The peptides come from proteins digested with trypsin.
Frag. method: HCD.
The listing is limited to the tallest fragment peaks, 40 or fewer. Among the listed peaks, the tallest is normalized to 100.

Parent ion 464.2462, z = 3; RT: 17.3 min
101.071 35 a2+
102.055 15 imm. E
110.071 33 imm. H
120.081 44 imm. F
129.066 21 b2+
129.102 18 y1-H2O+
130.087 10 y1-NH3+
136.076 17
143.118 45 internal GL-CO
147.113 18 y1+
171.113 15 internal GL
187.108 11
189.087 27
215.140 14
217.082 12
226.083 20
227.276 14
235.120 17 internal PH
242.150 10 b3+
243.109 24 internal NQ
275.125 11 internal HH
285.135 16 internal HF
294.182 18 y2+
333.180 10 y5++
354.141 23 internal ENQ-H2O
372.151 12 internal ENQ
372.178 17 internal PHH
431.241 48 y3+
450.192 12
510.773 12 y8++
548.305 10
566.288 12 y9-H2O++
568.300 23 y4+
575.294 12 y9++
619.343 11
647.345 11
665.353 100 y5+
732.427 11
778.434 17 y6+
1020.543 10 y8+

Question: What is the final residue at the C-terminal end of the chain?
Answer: Residue: lysine (K).

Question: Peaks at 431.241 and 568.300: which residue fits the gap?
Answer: Between the peaks lies a gap of 137.059, matching histidine (H), for which the residue mass is 137.059.

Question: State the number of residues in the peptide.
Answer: 12 amino acid residues.

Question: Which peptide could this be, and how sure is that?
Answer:
- AGLENQLPHHFK, probability 0.99

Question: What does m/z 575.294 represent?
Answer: At m/z 575.294 the ion is y9++, which denotes the last 9 residues (ENQLPHHFK), charge 2+.

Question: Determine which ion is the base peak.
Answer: The identity of the m/z 665.353 peak is y5+: the last 5 residues (PHHFK), charge 1+.

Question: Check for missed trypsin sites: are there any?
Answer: No, none.